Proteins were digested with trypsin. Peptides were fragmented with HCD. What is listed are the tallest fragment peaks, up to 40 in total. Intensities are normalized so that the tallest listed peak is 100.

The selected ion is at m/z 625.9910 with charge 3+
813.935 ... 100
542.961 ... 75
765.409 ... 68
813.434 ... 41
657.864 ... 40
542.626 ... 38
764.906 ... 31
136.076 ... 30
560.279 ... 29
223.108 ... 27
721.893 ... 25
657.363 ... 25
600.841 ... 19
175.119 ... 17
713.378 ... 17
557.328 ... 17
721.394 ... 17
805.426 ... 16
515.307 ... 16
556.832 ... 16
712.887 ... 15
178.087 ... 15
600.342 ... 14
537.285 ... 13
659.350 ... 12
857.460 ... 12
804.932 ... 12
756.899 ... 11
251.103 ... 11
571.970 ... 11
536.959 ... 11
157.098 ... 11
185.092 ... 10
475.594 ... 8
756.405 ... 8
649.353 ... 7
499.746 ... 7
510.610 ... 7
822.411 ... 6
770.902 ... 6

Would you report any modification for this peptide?
None to report.

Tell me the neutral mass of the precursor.
1874.951 Da, calculated as (m/z − 1.00728) × 3.

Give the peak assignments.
{"136.076": "Y immonium", "175.119": "y1+", "223.108": "a2+", "251.103": "b2+", "515.307": "y4+", "542.626": "y14+++", "600.342": "y10++", "600.841": "y10++ M+1", "657.363": "y11++", "721.394": "y12++", "721.893": "y12++ M+1", "764.906": "y13++", "813.434": "y14++"}

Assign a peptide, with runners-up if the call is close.
YSPSQNSPIHHIPSRR (confident, 99%)